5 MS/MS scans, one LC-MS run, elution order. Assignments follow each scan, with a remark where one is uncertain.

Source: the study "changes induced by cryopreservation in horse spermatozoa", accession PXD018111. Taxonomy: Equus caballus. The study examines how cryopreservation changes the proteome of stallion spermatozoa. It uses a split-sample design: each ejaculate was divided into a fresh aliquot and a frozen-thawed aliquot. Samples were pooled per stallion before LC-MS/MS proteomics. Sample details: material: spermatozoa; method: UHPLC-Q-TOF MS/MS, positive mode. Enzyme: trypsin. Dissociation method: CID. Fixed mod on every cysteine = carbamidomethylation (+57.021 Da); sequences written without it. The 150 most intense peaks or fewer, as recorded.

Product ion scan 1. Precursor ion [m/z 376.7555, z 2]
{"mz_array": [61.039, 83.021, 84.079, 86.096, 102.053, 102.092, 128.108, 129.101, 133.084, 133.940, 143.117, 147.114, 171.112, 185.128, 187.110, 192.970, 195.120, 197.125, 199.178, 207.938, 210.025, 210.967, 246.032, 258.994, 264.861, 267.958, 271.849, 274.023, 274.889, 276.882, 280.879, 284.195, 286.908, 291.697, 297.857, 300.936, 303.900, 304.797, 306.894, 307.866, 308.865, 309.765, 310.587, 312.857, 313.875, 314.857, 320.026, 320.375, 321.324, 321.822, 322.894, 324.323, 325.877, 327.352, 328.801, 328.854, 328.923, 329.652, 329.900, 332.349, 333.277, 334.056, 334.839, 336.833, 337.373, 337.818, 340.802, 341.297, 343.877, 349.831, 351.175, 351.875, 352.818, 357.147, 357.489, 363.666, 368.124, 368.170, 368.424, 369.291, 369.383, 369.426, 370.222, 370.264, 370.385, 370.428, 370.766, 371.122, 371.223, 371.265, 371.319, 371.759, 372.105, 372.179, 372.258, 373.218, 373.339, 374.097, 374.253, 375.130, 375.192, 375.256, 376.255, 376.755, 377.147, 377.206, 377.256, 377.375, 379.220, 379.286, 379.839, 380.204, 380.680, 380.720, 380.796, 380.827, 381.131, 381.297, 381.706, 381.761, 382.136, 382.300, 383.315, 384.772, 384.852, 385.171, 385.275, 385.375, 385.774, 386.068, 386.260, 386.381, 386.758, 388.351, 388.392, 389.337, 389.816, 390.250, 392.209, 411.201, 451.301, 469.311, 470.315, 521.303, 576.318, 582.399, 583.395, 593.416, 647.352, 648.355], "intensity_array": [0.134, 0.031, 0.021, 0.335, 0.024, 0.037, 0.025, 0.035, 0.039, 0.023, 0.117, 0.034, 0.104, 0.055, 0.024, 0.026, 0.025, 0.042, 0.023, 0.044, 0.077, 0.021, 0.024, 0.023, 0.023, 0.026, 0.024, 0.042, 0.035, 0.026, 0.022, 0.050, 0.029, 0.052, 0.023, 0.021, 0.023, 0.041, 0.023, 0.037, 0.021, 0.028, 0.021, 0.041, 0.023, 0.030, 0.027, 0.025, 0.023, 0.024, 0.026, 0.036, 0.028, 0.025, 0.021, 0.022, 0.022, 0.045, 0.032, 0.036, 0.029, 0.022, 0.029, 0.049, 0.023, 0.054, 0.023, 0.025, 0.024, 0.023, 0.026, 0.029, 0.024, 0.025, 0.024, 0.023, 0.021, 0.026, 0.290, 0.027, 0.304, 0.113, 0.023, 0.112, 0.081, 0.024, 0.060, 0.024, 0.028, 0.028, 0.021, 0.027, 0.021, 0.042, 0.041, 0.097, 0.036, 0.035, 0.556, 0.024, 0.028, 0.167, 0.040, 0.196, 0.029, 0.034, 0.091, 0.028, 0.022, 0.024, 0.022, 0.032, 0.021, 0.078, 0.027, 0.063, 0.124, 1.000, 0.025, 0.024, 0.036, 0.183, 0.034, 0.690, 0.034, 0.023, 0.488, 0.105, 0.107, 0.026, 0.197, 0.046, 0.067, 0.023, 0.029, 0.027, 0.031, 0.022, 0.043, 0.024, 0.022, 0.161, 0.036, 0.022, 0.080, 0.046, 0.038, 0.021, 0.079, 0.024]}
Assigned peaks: nothing assigned
First choice: not identified

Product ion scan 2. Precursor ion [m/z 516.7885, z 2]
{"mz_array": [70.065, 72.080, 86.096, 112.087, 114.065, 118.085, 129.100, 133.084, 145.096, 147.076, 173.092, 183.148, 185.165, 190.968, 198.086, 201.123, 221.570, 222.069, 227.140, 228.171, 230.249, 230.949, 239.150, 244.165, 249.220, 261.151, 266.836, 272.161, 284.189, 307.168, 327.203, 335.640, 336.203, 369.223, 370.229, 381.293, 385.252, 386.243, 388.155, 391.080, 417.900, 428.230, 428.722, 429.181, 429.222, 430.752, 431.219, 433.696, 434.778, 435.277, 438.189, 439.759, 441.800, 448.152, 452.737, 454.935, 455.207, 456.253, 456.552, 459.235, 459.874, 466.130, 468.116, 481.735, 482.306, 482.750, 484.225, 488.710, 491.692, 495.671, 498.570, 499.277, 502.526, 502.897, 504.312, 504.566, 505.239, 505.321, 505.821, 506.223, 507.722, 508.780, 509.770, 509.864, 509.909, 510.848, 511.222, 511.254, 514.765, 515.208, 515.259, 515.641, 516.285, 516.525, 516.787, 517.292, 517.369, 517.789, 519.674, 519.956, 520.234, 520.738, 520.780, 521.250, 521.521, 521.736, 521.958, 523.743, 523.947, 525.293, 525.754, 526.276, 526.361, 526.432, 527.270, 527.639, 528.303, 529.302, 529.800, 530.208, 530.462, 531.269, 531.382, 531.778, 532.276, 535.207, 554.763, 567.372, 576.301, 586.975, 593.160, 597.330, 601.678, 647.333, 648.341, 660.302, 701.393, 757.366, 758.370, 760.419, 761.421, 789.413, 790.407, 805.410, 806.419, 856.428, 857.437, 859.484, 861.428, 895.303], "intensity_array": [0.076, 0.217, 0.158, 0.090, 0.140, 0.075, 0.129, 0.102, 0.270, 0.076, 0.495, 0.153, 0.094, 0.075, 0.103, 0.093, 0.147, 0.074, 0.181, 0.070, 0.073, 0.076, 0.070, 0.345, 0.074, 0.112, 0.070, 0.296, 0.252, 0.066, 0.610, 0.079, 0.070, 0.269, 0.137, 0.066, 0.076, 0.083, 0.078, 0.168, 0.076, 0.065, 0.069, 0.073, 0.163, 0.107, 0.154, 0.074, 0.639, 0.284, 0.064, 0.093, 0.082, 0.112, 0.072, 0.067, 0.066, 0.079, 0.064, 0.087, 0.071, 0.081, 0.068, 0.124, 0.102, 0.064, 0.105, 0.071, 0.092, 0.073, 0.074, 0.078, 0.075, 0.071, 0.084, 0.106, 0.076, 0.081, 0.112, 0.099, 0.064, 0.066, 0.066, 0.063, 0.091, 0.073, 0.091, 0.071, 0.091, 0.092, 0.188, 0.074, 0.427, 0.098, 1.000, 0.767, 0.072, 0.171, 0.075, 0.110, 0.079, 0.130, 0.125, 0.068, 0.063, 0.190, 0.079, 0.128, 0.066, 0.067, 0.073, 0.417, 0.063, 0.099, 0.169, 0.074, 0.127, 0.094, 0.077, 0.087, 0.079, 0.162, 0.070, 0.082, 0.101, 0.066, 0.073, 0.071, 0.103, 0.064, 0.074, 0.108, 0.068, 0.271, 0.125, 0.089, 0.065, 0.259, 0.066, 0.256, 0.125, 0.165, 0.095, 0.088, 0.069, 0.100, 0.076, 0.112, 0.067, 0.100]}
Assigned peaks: y(2) +NK at 261.151, y(5) +SVE at 576.301, y(6) +A at 647.333, y(7) +L at 760.419, y(8) +V at 859.484, b(2) +TA at 173.092, b(3) +V at 272.161, b(4) +L at 385.252, b(6)-H2O at 525.293, a(2) at 145.096, a(3) at 244.165, prec 2+ at 516.285, V immonium at 72.080, L/I immonium at 86.096, prec 2+ 13C at 516.787, prec 2+ 13C2 at 517.292, prec 2+ 13C3 at 517.789, y(6) 13C at 648.341, y(7) 13C at 761.421
First choice: TAVLASVENK with an M+1 precursor
Confidence: secure, 98%
Modifications: none
Cleavages seen: 5 of 9
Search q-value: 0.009

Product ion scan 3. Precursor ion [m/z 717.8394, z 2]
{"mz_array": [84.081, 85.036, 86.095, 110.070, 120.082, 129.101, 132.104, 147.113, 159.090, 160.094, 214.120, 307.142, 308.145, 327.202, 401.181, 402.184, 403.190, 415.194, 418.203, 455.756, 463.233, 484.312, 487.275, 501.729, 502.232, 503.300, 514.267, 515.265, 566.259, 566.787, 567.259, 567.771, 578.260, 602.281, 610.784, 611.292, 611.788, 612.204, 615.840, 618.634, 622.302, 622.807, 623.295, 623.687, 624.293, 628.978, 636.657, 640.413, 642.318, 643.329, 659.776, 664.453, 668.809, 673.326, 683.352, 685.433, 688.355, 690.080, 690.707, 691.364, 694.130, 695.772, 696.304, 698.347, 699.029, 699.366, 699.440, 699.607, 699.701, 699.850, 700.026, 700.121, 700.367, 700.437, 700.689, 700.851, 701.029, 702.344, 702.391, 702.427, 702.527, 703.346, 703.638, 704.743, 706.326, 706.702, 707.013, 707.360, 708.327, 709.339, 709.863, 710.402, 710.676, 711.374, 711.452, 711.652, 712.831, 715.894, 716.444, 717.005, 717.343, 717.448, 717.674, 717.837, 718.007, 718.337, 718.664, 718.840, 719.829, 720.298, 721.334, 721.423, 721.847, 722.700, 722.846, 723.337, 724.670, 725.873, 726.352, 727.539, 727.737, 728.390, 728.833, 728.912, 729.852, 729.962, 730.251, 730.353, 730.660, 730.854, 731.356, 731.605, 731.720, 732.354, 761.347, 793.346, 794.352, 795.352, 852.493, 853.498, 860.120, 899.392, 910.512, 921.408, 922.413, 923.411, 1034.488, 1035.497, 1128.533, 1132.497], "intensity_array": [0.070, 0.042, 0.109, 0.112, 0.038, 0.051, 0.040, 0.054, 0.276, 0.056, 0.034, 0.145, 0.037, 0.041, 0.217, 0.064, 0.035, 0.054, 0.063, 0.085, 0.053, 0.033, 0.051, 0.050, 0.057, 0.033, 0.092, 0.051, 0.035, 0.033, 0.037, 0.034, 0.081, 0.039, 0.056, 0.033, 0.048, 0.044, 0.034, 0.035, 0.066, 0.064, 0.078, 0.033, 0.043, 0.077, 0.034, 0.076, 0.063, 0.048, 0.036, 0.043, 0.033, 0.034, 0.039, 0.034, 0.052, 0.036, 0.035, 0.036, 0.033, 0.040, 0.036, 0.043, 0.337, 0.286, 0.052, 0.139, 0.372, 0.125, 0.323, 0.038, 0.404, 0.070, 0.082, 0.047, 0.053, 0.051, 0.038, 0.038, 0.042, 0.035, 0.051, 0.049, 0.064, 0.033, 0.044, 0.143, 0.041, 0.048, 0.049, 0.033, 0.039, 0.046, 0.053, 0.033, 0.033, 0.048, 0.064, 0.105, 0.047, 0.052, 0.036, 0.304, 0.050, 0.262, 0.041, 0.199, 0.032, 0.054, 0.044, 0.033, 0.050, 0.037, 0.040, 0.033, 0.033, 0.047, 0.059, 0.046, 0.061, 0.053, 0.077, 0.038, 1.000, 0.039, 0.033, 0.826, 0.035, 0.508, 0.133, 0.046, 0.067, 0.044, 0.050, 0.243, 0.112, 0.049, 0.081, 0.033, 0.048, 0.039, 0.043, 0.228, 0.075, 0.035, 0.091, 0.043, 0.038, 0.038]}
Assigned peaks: y(1) +K at 147.113, y(2) +C at 307.142, y(4) +GV at 463.233, y(5) +N(+0.98) at 578.260, y(6) +Q at 706.326, y(7) +S at 793.346, y(8) +Q at 921.408, y(9) +L at 1034.488, y(10) 2+ +W at 610.784, b(3) +VDW at 401.181, b(4) +L at 514.267, b(5) +Q at 642.318, b(10) at 1128.533, y(1)-H2O at 129.101, y(10)-NH3 2+ at 602.281, y(11)-NH3 2+ at 659.776, prec 2+ at 717.837, int. DWL at 415.194, K-NH3 immonium at 84.081, L/I immonium at 86.095, W immonium at 159.090, W immonium 13C at 160.094, y(2) 13C at 308.145, b(3) 13C at 402.184, b(3) 13C2 at 403.190, b(4) 13C at 515.265, prec 2+ 13C at 718.337, prec 2+ 13C2 at 718.840, y(7) 13C at 794.352, y(7) 13C2 at 795.352, y(8) 13C at 922.413, y(8) 13C2 at 923.411, y(9) 13C at 1035.497
First choice: VDWLQSQN(+0.98)GVCK
Confidence: secure, 99%
Modifications: deamidation on N8
Cleavages seen: 9 of 11
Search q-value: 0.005

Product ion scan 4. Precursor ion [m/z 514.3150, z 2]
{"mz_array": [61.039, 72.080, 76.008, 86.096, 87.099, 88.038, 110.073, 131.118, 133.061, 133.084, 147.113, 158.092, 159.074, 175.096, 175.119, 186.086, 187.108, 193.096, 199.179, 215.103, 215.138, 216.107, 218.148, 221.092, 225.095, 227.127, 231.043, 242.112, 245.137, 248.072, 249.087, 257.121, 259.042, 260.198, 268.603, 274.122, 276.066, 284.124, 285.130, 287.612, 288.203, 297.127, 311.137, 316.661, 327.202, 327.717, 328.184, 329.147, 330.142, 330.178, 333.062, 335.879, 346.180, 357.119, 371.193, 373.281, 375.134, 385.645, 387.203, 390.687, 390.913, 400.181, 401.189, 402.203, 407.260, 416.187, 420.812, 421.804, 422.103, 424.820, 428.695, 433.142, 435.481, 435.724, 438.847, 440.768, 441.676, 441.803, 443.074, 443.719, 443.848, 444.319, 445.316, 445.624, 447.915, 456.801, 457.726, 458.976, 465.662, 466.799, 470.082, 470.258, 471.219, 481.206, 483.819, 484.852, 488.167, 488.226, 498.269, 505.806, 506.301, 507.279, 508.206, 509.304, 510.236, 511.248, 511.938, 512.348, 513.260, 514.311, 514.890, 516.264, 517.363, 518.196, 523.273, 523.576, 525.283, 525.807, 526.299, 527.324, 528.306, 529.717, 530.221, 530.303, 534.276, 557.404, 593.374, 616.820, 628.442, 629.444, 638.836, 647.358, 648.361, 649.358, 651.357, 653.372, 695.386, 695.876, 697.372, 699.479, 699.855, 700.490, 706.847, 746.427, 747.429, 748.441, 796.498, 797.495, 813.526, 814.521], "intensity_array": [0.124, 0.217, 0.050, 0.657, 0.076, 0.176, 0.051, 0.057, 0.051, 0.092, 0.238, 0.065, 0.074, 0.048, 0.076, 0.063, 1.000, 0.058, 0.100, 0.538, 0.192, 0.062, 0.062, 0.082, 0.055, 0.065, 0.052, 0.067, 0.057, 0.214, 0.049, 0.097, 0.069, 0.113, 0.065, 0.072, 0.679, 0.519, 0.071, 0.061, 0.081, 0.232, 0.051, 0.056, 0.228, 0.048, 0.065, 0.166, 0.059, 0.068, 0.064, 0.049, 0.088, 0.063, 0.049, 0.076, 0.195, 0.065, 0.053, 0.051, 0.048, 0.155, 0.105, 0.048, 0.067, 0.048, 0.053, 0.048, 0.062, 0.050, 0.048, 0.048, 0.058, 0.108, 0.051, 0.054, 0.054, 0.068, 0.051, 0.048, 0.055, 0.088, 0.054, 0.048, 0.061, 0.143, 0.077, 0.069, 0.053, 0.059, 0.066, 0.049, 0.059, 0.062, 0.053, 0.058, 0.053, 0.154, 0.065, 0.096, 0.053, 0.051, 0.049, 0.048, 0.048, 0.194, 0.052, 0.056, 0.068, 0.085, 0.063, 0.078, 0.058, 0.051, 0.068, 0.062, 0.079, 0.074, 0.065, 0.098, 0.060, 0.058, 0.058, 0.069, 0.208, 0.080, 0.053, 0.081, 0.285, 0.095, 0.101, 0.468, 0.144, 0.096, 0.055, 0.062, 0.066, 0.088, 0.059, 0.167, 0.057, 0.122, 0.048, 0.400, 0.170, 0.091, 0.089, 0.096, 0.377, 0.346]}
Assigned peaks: y(1) +K at 147.113, y(2) +I at 260.198, y(3) +L at 373.281, y(4) +A at 444.319, y(5) +I at 557.404, y(6) +A at 628.442, y(7) +A at 699.479, y(8) +N at 813.526, y(8) 2+ at 407.260, y(9) 2+ +V at 456.801, b(2) +DV at 215.103, b(3) +N at 329.147, b(4) +A at 400.181, b(5) +A at 471.219, y(8)-NH3 at 796.498, b(3)-H2O at 311.137, a(1) at 88.038, a(2) at 187.108, prec-NH3 2+ at 505.806, prec 2+ at 514.311, int. AAIA at 327.202, V immonium at 72.080, L/I immonium at 86.096, L/I immonium 13C at 87.099, b(2) 13C at 216.107, y(6) 13C at 629.444
First choice: DVNAAIALIK
Confidence: favoured, 75%

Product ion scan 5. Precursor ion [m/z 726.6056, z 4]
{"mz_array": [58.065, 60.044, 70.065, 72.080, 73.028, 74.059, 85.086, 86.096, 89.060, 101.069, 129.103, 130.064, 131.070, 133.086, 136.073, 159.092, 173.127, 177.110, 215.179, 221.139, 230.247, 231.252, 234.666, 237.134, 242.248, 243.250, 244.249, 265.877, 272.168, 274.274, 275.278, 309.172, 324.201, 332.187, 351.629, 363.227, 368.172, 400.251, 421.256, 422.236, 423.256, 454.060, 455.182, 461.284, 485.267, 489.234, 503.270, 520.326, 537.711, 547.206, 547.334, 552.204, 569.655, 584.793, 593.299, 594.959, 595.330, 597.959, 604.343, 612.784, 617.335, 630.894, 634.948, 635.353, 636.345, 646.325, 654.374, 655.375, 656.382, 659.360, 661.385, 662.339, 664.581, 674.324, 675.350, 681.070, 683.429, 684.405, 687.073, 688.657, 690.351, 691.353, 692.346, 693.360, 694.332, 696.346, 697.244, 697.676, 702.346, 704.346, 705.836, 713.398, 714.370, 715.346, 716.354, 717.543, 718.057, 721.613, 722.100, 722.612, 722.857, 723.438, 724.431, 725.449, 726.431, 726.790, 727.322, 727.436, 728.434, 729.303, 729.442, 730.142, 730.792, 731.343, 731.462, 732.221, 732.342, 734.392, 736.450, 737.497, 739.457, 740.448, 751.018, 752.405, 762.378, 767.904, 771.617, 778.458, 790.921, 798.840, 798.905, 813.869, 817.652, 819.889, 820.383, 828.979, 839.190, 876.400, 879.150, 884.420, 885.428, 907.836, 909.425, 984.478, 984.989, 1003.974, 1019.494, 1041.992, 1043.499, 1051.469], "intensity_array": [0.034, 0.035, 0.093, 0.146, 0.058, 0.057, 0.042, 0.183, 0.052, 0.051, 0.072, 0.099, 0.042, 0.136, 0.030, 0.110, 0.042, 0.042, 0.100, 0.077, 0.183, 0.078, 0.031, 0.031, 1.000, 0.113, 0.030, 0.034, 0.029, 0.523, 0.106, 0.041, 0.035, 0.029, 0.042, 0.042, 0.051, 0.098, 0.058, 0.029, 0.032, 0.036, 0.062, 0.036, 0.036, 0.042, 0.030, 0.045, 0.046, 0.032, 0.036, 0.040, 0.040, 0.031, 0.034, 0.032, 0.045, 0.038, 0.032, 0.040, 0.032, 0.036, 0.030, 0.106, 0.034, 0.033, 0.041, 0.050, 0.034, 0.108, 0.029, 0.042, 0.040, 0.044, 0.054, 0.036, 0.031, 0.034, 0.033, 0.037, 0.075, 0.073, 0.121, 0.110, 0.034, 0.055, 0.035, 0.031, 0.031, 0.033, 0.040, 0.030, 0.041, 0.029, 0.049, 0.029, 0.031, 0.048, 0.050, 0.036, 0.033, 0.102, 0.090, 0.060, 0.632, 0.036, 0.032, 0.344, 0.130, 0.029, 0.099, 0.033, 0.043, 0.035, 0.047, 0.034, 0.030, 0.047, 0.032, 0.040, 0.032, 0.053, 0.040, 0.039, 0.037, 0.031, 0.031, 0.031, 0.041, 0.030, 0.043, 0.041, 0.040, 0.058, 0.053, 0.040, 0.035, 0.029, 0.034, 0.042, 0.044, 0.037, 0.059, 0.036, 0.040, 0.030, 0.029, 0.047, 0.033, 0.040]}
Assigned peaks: y(9) 2+ at 612.784, y(10) 2+ +W at 705.836, y(11) 2+ +I at 762.378, y(12) 2+ +D at 819.889, b(4) at 421.256, b(5) +V at 520.326, b(6) +D at 635.353, y(1)-H2O at 129.103, y(2)-NH3 2+ at 131.070, b(6)-H2O at 617.335, b(6)-H2O 2+ at 309.172, b(9)-H2O at 1019.494, prec-NH3 4+ at 722.100, V immonium at 72.080, L/I immonium at 86.096, Y immonium at 136.073, W immonium at 159.092, y(12) 2+ 13C at 820.383
First choice: HGIIVDWDTVQDIWEYLFHQEMK with an M+1 precursor
Confidence: uncertain, 40%